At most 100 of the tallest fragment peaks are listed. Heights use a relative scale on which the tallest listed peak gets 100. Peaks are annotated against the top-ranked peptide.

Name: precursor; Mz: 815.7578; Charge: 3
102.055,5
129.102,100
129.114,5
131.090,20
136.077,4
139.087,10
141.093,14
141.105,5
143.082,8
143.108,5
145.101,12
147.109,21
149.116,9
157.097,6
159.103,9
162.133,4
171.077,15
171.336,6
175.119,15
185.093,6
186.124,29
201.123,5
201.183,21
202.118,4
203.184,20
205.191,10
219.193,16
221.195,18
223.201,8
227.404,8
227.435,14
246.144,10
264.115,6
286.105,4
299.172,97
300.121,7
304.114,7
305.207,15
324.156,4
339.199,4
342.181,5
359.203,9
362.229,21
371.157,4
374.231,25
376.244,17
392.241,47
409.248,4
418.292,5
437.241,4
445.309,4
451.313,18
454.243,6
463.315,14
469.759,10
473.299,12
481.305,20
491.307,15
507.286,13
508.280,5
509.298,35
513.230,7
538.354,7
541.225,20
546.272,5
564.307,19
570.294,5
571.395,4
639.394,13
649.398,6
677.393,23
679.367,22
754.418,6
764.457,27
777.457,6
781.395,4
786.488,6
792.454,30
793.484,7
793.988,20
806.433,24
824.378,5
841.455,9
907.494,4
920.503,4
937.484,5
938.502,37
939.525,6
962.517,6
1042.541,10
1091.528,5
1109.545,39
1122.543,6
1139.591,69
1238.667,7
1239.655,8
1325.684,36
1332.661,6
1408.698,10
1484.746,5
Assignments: y1 at 451.313 | y2 at 538.354 | y3 at 639.394 | y4 at 754.418 | y5 at 841.455 | y6 at 938.502 | y6^2 at 469.759 | b1 at 376.244 | b2 at 507.286 | b3 at 564.307 | b4 at 677.393 | b5 at 806.433 | b6 at 907.494 | b8 at 1109.545 | b11 at 1408.698 | y6-H2O at 920.503 | b8-H2O at 1091.528 | a4 at 649.398 | Imm-E at 102.055
Peptide: [iTRAQ8plex]-AMGIETSDIADVPSDTSK[iTRAQ8plex]
Match confidence: secure, 99%
Modified residues: an iTRAQ 8-plex tag on the N-terminus and an iTRAQ 8-plex tag on K18; Elemental formula: C89[13C]14H173N25[15N]2O38S; Calculated monoisotopic mass: 2444.2566 Da; Mass error: -2.1 ppm; Share of listed intensity explained: 19%; Backbone bonds with an ion: 14 of 17; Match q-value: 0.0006; Protein's organism: Capra hircus; Order taken from the database: S7-D8, I9-D11

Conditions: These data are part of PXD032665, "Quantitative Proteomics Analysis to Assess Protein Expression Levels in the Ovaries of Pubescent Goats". The origin of the sample is Capra hircus. Sample conditions: strain: Anhui white goat; material: ovary; itraq mix: prepubertal and pubertal ovaries. Proteolysis was carried out with trypsin. Spectra were acquired on Q Exactive HF.